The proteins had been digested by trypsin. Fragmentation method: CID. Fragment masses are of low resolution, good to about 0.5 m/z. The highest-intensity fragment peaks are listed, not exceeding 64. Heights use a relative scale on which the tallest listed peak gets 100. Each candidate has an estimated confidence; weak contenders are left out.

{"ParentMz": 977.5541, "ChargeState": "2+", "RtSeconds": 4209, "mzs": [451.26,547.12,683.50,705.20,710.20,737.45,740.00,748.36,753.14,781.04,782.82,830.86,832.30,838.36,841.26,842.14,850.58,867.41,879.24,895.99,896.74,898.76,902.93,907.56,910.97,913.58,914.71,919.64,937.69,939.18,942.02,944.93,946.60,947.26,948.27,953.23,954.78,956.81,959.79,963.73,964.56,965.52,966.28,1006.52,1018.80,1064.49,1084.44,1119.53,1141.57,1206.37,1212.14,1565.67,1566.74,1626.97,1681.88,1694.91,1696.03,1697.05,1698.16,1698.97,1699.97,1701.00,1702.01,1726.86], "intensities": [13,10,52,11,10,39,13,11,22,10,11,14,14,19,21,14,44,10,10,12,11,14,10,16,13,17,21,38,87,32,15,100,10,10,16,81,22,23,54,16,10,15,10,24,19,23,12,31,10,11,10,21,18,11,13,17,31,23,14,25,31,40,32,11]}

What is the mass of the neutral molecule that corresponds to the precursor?
1953.094 Da, i.e. (m/z − 1.00728) × 2.

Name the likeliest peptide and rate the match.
{"[TMTpro]-K[TMTpro]LS[Phospho]VGAYVSSVR": "99%"}

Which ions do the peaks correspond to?
y5 = 547.12, b8-H3PO4^2 = 705.20, y6 = 710.20, b1 = 737.45, y8 = 838.36, b2 = 850.58, b3-H3PO4 = 919.64, y9 = 937.69, y10-H3PO4 = 1006.52, b4-H3PO4 = 1018.80, y11-H3PO4 = 1119.53, b11-H3PO4 = 1681.88